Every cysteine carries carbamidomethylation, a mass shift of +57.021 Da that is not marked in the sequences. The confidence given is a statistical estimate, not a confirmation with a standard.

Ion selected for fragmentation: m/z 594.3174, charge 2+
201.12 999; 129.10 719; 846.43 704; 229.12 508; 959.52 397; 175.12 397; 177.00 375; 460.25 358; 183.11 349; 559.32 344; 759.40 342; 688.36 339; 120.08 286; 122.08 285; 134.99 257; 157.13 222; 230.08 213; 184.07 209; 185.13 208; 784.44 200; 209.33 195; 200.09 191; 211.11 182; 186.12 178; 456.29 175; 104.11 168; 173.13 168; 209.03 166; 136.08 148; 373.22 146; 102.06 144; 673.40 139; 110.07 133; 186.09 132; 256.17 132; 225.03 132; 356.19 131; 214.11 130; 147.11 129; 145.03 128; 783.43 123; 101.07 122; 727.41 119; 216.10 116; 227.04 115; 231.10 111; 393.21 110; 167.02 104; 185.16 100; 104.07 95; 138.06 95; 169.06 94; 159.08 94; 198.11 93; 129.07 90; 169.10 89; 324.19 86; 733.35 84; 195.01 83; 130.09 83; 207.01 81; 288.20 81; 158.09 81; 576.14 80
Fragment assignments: [(102.06, "a1"), (158.09, "y1-NH3"), (175.12, "y1"), (201.12, "a2"), (211.11, "b2-H2O"), (229.12, "b2"), (324.19, "b3-H2O"), (356.19, "y3-NH3"), (373.22, "y3"), (460.25, "y4"), (559.32, "y5"), (688.36, "y6"), (759.40, "y7"), (846.43, "y8"), (959.52, "y9")]
Peptide call: EVLSAEVSPTR [99%]
Precursor neutral mass: 1186.620 Da

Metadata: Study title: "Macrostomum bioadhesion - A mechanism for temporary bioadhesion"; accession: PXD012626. Taxonomy: Macrostomum lignano. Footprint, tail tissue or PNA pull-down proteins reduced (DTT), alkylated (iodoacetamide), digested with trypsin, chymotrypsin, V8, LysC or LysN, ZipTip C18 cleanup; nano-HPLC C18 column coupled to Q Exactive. Sample conditions: strain: DV1. Proteolysis was carried out with trypsin. Precursors were fragmented using HCD; instrument: Q Exactive.